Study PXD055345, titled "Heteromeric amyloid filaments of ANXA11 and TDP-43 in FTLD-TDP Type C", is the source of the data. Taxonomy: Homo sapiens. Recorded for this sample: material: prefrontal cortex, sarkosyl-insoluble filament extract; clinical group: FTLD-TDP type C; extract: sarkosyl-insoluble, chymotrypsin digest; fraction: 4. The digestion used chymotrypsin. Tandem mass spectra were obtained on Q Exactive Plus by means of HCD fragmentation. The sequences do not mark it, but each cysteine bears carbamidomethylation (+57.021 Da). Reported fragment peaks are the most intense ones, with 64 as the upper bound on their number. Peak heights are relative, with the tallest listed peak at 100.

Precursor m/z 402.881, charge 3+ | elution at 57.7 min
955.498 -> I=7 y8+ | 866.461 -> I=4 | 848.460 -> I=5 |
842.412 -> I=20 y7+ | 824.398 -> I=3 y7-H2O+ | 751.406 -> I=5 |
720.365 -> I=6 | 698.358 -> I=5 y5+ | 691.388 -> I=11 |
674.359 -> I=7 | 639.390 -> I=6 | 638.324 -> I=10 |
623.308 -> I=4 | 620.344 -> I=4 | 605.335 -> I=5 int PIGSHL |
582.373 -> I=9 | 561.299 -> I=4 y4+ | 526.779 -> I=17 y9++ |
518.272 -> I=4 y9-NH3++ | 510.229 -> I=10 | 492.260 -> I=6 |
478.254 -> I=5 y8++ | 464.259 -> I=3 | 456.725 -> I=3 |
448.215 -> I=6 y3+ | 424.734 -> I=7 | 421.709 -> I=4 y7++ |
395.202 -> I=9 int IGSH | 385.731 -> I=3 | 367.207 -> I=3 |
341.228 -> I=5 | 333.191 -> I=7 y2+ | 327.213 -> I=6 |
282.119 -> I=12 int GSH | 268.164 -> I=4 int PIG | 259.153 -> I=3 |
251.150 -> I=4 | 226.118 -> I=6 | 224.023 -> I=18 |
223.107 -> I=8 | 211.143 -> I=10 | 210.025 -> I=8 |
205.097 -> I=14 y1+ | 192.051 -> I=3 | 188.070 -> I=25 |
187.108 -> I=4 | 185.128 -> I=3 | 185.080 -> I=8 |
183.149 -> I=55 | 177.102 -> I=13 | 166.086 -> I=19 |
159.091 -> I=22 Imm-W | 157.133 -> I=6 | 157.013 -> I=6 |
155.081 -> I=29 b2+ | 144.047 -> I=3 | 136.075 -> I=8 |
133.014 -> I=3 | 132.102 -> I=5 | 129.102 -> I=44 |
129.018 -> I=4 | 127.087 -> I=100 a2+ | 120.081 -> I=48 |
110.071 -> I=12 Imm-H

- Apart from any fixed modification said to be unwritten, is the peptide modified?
  Negative.

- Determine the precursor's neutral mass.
  1205.621 Da [(m/z − 1.00728) × 3].

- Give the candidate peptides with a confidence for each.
  GPPIGSHLDKW
Estimated probability: 0.99

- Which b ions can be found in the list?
  b2.

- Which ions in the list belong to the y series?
  y1, y2, y3, y4, y5, y7, y8 and y9.

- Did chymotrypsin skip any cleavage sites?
  Yes, 1; the enzyme did not cut after L8.

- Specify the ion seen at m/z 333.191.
  Identity of m/z 333.191: y2+ - the last 2 residues (KW), charge 1+.